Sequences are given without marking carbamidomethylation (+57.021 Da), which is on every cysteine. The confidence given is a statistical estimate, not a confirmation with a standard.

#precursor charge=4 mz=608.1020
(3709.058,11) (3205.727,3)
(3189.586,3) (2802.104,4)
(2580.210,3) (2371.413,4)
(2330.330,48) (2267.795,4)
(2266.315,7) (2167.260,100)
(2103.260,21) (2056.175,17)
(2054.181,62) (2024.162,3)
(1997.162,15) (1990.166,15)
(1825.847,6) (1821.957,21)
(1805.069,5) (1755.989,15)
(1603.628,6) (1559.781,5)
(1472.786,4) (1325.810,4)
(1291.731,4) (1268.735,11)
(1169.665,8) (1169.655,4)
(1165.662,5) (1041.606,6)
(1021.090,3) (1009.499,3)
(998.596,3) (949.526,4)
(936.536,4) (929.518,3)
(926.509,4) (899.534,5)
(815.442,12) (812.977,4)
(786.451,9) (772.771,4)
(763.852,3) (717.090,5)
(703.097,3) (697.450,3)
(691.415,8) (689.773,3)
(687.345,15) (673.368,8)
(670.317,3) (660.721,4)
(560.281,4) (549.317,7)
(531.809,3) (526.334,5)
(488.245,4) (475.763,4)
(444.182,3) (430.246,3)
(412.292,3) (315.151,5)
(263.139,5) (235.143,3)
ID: VYIGKLNM(+15.99)ILVQILKQEWPK, 0.99
Modified residues: oxidation on M8 | Share of listed intensity explained: 60% | From protein: Exportin-1 (Xpo1, Q6P5F9) | Position in protein: 125-144 | Taxon: Mus musculus | Measured neutral mass: 2428.379 Da | Stretches of unproven order: K5-L6, N7-I9, Q16-E17, W18-K20
Fragment ions: 235.143 = a2, 263.139 = b2, 412.292 = internal-IGKL, 430.246 = y3, 670.317 = y5-NH3, 687.345 = y5, 691.415 = y11++, 815.442 = y6, 1041.606 = y8, 1165.662 = y19++, 1169.665 = y9, 1268.735 = y10, 1755.989 = y14, 1805.069 = y15-CH4SO, 1997.162 = y16, 2054.181 = y17, 2103.260 = y18-CH4SO, 2167.260 = y18, 2330.330 = y19

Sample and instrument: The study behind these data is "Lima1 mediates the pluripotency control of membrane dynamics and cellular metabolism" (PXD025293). Species of origin: Mus musculus. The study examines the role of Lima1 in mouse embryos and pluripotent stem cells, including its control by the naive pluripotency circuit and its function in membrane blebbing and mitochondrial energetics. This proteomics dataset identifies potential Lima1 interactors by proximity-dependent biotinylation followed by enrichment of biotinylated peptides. Conditions of this sample: treatment: proximity-dependent biotinylation of Lima1 interactors; extract: anti-biotin antibody enrichment of biotinylated peptides. Proteins were subjected to digestion with trypsin. MS used: timsTOF Pro. Note that fragments of known charge are reported as if singly charged.